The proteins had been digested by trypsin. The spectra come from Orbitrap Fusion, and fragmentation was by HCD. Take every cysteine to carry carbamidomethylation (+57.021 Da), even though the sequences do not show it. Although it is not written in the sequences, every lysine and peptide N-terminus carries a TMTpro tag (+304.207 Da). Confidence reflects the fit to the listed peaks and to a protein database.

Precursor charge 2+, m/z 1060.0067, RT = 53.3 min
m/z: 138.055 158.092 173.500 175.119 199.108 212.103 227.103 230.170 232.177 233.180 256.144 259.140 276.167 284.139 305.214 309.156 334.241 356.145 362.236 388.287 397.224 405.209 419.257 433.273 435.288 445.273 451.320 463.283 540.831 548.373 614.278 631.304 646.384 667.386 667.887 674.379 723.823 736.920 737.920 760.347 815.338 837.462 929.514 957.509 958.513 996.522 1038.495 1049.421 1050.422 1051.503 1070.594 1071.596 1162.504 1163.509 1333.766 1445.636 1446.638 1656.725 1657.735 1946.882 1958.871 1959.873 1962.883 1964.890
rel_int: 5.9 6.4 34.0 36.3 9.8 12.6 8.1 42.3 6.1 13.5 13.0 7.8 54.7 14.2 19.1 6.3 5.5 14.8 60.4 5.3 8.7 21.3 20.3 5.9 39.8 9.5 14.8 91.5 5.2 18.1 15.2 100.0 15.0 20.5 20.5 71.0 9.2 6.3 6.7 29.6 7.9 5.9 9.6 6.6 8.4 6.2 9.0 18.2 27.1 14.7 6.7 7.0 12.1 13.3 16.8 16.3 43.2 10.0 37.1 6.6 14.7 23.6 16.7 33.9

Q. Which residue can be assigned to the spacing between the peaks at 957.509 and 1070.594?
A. The distance between the peaks is 113.085, which fits the residue mass of leucine or isoleucine (L/I), 113.084.

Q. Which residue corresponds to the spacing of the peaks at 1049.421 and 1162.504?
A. The gap is 113.083, which matches leucine or isoleucine (L/I), residue mass 113.084.

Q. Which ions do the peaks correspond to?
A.
y1	175.119
y2	276.167
y3	405.209
y5	631.304
y6	760.347
y8	1049.421
y9	1162.504
y11	1445.636
y13	1656.725
b1	362.236
b2	463.283
b4	674.379
b6	957.509
b7	1070.594
y1-NH3	158.092
y2-NH3	259.140
y5-NH3	614.278
b2-H2O	445.273
a1	334.241
a2	435.288
a4	646.384
a6	929.514
precursor-NH3 2+	1051.503
TP internal	199.108
PN internal	212.103
EP internal	227.103
PW-CO internal	256.144
PW internal	284.139
PNP internal	309.156
EEP internal	356.145
PWL internal	397.224
PWLCEE internal	815.338
tag ion	305.214
b7 13C	1071.596
y9 13C	1163.509

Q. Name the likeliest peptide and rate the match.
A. GTPNPWLCEEPEETR
Conf.: secure

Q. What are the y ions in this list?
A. y1, y2, y3, y5, y6, y8, y9, y11 and y13.